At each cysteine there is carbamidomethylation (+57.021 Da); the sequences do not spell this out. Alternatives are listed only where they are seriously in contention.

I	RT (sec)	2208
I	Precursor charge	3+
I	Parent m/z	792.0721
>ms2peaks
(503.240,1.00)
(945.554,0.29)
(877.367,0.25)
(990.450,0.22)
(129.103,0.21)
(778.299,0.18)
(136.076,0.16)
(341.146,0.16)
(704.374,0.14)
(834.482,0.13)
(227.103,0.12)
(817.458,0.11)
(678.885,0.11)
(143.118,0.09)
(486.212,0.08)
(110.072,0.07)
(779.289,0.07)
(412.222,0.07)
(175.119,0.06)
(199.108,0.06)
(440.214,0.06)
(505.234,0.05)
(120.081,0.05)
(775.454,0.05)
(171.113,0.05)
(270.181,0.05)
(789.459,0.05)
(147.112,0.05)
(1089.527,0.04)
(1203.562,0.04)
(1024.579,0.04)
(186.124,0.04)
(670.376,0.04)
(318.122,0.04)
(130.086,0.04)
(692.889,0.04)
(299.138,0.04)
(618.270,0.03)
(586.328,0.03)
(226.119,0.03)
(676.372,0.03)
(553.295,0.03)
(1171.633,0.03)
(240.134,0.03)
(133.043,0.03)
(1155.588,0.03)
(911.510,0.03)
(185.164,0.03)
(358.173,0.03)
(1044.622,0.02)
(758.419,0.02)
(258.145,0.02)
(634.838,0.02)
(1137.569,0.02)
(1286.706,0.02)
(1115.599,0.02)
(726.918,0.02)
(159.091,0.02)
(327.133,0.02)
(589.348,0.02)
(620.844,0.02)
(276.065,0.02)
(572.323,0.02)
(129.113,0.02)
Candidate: GLVYRDLKPENVLVCDPACR
Probability: 99%
Modifications: only the fixed ones | Molecular formula: C102H168N30O31S2 | Theoretical neutral mass: 2373.1933 Da | Explained intensity: 70% | Cleavages seen: 14 of 19 | Measured neutral mass: 2373.194 Da | Residues whose order the peaks leave open: G1-L2, Y4-R5, P9-E10, P17-C19
Fragment annotation: [(175.119, "y1 +R"), (503.240, "y4 +PAC"), (618.270, "y5 +D"), (778.299, "y6 +C"), (877.367, "y7 +V"), (990.450, "y8 +L"), (1089.527, "y9 +V"), (1203.562, "y10 +N"), (171.113, "b2 +GL"), (270.181, "b3 +V"), (589.348, "b5 +YR"), (704.374, "b6 +D"), (817.458, "b7 +L"), (945.554, "b8 +K"), (586.328, "b10++ +PE"), (692.889, "b12++ +NV"), (318.122, "y2-NH3"), (486.212, "y4-NH3"), (572.323, "b5-NH3"), (634.838, "b11-NH3++"), (143.118, "a2"), (789.459, "a7"), (199.108, "int. PE-CO"), (227.103, "int. PE"), (276.065, "int. CD"), (341.146, "int. PEN"), (440.214, "int. PENV"), (553.295, "int. PENVL"), (129.113, "Imm-R"), (133.043, "Imm-C(cam)"), (136.076, "Imm-Y")]

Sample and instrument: MS/MS fragmentation: HCD. Material: synthetic peptides.